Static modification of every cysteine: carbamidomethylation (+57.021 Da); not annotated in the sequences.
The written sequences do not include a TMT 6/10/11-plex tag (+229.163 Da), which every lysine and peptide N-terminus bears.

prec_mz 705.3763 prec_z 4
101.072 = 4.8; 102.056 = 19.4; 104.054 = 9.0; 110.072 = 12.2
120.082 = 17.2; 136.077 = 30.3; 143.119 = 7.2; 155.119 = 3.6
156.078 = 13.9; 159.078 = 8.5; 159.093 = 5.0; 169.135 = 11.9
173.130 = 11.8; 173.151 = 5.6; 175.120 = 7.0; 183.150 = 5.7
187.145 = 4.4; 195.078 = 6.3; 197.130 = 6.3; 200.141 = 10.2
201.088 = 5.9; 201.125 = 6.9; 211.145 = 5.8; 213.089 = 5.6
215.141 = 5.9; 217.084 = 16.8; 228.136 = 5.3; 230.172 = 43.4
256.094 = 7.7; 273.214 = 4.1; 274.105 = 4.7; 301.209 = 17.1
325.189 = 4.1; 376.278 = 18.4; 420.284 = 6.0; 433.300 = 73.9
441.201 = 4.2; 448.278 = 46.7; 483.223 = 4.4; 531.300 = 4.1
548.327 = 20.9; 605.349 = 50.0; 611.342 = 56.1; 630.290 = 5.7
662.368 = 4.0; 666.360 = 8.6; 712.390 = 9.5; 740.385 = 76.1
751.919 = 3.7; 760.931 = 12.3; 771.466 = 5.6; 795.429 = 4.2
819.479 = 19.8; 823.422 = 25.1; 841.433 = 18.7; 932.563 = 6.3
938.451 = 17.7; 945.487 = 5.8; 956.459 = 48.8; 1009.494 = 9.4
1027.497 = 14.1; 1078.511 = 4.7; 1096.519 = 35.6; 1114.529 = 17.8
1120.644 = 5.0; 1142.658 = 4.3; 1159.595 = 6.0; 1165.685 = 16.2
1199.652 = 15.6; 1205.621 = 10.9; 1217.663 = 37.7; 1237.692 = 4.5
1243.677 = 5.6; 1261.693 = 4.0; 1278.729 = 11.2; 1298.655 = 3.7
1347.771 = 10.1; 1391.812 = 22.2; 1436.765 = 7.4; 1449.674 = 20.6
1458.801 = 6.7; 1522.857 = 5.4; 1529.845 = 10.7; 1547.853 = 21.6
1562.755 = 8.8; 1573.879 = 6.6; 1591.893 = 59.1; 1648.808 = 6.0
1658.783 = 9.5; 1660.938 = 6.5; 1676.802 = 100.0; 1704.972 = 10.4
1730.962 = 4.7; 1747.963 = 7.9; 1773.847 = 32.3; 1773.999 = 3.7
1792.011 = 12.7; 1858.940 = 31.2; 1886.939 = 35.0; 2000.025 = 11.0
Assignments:
376.278: y1 +K
433.300: y2 +G
548.327: y3 +D
605.349: y4 +G
819.479: y6 +LT
932.563: y7 +I
760.931: y12^2
1591.893: y13 +A
1704.972: y14 +L
1792.011: y15 +S
301.209: b1 +A
448.278: b2 +F
611.342: b3 +Y
740.385: b4 +E
841.433: b5 +T
956.459: b6 +D
1027.497: b7 +A
1114.529: b8 +S
1298.655: b10 +LA
1449.674: b11 +E(+21.98)
1562.755: b12 +I
1676.802: b13 +N
1773.847: b14 +P
1886.939: b15 +L
2000.025: b16 +I
531.300: y3-NH3
751.919: y12-H2O^2
1573.879: y13-H2O
1773.999: y15-H2O
823.422: b5-H2O
938.451: b6-H2O
1009.494: b7-H2O
1096.519: b8-H2O
1658.783: b13-H2O
273.214: a1
420.284: a2
712.390: a4
1648.808: a13
1858.940: a15
159.078: internal AS
173.130: internal SL-CO
183.150: internal PL-CO
187.145: internal LT-CO
197.130: internal LT-H2O
200.141: internal IN-CO
201.125: internal SL
211.145: internal PL
215.141: internal LT
217.084: internal TD
228.136: internal IN
256.094: internal DAS-H2O
274.105: internal DAS
325.189: internal INP
102.056: imm(E)
120.082: imm(F)
136.077: imm(Y)
230.172: whole tag
Assignment: AFYETDASLAEINPLILTGDGK with a sodium ion in place of a proton (+21.982 Da) (unlocalised), fairly confident, 90%
Protein match: Succinate--CoA ligase [ADP-forming] subunit beta (sucC, Q0KE75)
Protein positions: 187-208
Species: Cupriavidus necator
Neutral mass: 2817.476 Da

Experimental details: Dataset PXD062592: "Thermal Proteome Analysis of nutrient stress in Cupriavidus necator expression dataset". The sample analysed here came from Cupriavidus necator H16. Conditions of this sample: strain: H16; material: cells. For digestion, trypsin was used. Analysis was carried out on Q Exactive. Fragment m/z values are singly charged equivalents where a charge could be assigned, and as recorded otherwise.